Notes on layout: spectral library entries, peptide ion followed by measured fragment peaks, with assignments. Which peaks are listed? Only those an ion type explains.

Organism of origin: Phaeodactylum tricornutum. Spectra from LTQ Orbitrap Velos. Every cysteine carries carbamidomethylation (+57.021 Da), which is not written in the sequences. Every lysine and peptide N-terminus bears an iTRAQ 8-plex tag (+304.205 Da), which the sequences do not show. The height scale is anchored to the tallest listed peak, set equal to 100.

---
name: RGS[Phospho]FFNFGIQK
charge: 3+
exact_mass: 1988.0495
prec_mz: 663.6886
mz: [101.071,290.188,294.180,343.168,367.714,441.248,451.316,498.270,547.258,561.356,562.346,571.805,579.374,600.314,631.030,649.298,656.860,692.455,749.478,881.500,896.548,995.535,1199.629]
intensity: [14,16,19,13,21,21,93,100,35,11,37,35,83,92,96,21,26,11,54,12,25,31,19]
label: ["immonium Q","y2^2","b3-H3PO4^2","b3^2","b4-H3PO4^2","b5-H3PO4^2","y1","b6-H3PO4^2","b6^2","y2-H2O","y2-NH3","b7-H3PO4^2","y2","b8-H3PO4^2","precursor-H3PO4^3","b8^2","b9-H3PO4^2","y3","y4","b5-H3PO4","y5","b6-H3PO4","b8-H3PO4"]
P(correct): 0.99